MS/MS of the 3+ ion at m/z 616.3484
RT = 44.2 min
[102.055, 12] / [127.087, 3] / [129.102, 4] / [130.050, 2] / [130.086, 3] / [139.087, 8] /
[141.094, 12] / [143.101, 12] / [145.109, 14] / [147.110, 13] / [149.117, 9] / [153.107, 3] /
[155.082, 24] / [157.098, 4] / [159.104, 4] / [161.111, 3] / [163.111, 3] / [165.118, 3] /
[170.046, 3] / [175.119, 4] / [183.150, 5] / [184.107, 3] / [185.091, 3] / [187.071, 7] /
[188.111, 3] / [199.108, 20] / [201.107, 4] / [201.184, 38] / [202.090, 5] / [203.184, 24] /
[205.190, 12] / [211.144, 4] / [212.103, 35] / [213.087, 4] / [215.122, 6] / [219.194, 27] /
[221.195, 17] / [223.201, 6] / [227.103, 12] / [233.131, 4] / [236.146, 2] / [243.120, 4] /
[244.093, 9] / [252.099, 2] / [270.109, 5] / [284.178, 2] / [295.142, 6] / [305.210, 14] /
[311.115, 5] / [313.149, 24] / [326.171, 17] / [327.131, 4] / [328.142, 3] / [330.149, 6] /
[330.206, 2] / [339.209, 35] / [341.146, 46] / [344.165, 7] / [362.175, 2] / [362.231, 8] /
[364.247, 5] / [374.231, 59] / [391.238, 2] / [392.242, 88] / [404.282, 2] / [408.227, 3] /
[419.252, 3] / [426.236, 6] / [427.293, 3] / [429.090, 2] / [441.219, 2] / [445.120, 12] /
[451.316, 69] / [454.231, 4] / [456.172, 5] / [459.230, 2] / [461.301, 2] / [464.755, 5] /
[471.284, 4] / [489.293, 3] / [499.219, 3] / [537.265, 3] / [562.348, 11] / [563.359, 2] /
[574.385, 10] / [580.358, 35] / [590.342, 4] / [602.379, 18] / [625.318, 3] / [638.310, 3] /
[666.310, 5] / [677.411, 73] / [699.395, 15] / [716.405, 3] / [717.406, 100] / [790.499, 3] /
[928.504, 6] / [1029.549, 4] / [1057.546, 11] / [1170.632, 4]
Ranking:
#1 (itraq8)-SPLDPGGELPEK(itraq8) (99%)
Modified residues: an iTRAQ 8-plex tag on the N-terminus and an iTRAQ 8-plex tag on K12; Chemical formula: C68[13C]14H135N19[15N]2O26; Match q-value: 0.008; Residues whose order the peaks leave open: P5-G7
Marked peaks:
102.055 → imm E
127.087 → internal-PG-28
155.082 → internal-PG
183.150 → internal-PL-28
185.091 → internal-DP-28
187.071 → internal-GE
199.108 → internal-PE-28
211.144 → internal-PL
212.103 → internal-PGG
213.087 → internal-DP
227.103 → internal-PE
244.093 → internal-GGE
270.109 → internal-DPG
305.210 → whole tag
326.171 → internal-PLD
327.131 → internal-DPGG
330.206 → y3-18^2
339.209 → y3^2
341.146 → internal-PGGE
364.247 → a1
392.242 → b1
451.316 → y1
454.231 → internal-PGGEL
461.301 → a2
471.284 → b2-18
489.293 → b2
537.265 → internal-PLDPGG
562.348 → y2-18
563.359 → y2-18+i
574.385 → a3
580.358 → y2
602.379 → b3
677.411 → y3
699.395 → b4-18
717.406 → b4
790.499 → y4
928.504 → b7
1029.549 → a8
1057.546 → b8
1170.632 → b9

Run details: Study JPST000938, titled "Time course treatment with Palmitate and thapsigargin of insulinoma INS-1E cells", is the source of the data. The analysed material came from Rattus rattus. The digestion used trypsin. The peptide ions were fragmented by HCD; the mass spectrometer was LTQ Orbitrap Velos.